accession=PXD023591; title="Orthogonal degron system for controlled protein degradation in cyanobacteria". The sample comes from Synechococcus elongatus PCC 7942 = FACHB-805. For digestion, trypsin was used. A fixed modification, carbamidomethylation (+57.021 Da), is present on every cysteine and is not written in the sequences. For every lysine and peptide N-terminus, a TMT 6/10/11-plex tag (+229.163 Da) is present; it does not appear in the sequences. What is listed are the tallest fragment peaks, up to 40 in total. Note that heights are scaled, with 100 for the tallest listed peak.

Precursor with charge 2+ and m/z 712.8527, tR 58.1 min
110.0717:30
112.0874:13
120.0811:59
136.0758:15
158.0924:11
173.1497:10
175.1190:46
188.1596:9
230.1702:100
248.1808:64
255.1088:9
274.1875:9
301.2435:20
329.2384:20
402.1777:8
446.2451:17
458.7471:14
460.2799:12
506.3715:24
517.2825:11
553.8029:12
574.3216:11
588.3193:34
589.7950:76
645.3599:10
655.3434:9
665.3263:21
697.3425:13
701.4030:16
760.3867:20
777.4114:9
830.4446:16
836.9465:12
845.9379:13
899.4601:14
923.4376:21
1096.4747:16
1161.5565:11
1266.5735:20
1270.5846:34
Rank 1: VMNADRFDLD (secure)
PTMs: only the fixed ones
Molecular formula: C58[13C]4H98N15[15N]O20S
Source protein: Catalase-peroxidase (katG, Q31MN3)
Residues: 711-720
Species: Synechococcus elongatus
Observed mass: 1423.691 Da
Residues the ladder does not order: F7-D8, L9-D10
Fragment assignments: {"230.1702": "cleaved tag", "589.7950": "b8^2", "120.0811": "imm(F)", "665.3263": "y5", "329.2384": "b1", "760.3867": "b5", "301.2435": "a1", "1096.4747": "y9", "899.4601": "b6-NH3", "458.7471": "b6^2", "112.0874": "imm(R-NH3)", "460.2799": "b2", "574.3216": "b3", "1161.5565": "b8-NH3", "645.3599": "b4"}